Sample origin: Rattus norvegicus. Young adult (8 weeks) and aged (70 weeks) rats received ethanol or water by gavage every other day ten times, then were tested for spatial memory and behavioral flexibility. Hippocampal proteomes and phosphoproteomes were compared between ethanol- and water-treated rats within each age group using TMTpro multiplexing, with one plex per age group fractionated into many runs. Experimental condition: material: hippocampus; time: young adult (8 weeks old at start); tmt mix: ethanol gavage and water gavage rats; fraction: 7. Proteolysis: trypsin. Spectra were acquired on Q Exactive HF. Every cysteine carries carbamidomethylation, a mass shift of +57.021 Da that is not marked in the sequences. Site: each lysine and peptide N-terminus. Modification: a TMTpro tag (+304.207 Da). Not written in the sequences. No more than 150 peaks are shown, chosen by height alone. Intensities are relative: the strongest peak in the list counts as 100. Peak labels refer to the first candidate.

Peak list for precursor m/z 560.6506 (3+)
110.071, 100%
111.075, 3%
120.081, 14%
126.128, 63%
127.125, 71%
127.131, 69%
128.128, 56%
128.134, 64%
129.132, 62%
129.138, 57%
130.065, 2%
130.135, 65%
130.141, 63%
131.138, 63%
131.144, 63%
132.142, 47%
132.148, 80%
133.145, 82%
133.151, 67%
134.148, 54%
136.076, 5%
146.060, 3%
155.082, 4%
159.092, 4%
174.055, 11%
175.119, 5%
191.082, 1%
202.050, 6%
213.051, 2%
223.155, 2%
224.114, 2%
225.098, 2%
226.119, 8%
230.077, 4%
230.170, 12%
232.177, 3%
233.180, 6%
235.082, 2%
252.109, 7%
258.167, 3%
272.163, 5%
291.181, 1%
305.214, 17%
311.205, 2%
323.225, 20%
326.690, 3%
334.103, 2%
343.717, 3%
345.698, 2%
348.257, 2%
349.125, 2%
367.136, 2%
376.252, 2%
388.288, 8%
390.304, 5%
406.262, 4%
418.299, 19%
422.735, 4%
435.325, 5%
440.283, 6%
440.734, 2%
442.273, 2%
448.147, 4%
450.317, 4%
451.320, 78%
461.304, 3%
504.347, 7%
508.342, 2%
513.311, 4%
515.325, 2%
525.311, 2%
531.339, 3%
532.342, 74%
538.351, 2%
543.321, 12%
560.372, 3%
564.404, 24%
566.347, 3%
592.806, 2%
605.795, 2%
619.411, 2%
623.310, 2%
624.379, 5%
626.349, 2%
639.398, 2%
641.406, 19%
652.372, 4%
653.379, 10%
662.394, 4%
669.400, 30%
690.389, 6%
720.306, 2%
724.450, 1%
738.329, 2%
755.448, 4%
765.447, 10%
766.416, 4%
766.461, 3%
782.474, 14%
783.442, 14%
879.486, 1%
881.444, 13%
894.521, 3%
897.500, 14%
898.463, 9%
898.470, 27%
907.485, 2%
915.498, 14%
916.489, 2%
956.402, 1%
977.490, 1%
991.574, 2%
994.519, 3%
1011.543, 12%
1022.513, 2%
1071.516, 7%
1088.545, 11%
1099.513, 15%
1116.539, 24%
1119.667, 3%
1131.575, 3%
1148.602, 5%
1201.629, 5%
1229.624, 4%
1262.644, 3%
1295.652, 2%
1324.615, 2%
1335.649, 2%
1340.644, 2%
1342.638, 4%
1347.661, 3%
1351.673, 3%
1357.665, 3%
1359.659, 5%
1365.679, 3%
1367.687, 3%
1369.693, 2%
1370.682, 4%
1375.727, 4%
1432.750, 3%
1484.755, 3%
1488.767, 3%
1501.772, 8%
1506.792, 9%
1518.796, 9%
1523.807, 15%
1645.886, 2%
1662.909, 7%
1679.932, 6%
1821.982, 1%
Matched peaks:
y(1)	451.320
y(2)	564.404
y(3)	782.474
y(4)	897.500
y(5)	1011.543
y(6)	1148.602
y(7)	1262.644
b(1)	418.299
b(2)	532.342
b(3)	669.400
b(4)	783.442
b(5)	898.470
b(6)	1116.539
b(7)	1229.624
y(4)-H2O	879.486
y(5)-NH3	994.519
y(6)-NH3	1131.575
y(7)-NH3²⁺	623.310
b(3)-NH3	652.372
b(3)-NH3²⁺	326.690
b(4)-NH3	766.416
b(5)-NH3	881.444
b(5)-H2O²⁺	440.734
b(6)-NH3	1099.513
a(1)	390.304
a(2)	504.347
a(3)	641.406
a(4)	755.448
a(6)	1088.545
a(7)	1201.629
precursor	1679.932
NH-CO internal	224.114
ND internal	230.077
NH internal	252.109
DW(diox) internal	334.103
HND internal	367.136
NDW(diox) internal	448.147
Imm-H	110.071
Imm-W	159.092
whole tag	305.214
reporter ion	126.128
reporter ion	127.125
reporter ion	127.131
reporter ion	128.128
reporter ion	128.134
reporter ion	129.132
reporter ion	129.138
reporter ion	130.135
reporter ion	130.141
reporter ion	131.138
reporter ion	131.144
reporter ion	132.142
reporter ion	132.148
reporter ion	133.145
reporter ion	133.151
reporter ion	134.148
Imm-H isotope	111.075
Possible identities:
#1 LNHNDW(diox)IK 0.90
Precursor error: +0.7 ppm; Matched intensity: 80%; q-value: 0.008; Observed mass: 1678.930 Da; Residues whose order the peaks leave open: none